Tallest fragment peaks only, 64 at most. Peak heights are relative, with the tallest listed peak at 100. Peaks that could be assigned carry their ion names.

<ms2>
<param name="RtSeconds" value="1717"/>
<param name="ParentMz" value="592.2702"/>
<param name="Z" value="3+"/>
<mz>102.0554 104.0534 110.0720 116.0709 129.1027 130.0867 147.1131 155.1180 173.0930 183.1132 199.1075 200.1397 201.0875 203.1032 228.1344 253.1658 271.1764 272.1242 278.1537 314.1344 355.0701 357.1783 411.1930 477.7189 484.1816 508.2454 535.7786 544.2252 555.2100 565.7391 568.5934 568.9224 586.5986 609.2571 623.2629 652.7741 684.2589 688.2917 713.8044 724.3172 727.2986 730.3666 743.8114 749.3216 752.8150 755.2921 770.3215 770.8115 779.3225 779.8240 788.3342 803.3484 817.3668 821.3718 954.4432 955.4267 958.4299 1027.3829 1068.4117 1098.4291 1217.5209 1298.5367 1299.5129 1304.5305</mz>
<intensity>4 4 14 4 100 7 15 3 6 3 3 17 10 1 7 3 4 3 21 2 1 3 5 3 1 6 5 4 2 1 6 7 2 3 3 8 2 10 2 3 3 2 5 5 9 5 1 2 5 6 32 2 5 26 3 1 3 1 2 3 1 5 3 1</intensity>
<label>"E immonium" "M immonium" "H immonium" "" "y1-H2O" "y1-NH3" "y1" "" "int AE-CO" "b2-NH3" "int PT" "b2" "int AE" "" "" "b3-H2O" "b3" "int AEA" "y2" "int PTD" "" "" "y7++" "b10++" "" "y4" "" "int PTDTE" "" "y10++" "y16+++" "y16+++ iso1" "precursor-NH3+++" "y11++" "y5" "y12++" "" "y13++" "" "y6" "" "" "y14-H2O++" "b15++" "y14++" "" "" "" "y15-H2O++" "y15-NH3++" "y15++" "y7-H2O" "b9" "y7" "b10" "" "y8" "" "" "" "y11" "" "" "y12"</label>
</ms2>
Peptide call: AKAEASSGDHPTDTEMK
Chance of being right: 0.99
Error: +2.7 ppm | Cleavages seen: 14 of 16 | Source protein: Peptidyl-prolyl cis-trans isomerase FKBP4 (FKBP4, Q02790) | Position in protein: 425-441 | Organism: Homo sapiens | Observed mass: 1773.789 Da

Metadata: Derived from Homo sapiens. The sample: material: cultured cells; method: SILAC triplex (light, medium, heavy), Q Exactive HCD DDA; mixed cell types: embryonic stem cells, embryonic stem cell-derived MSC, bone marrow-derived MSC; extract: cytosolic protein fraction; fraction: 2. Enzyme used for proteolysis: trypsin. How were the ions fragmented? By HCD.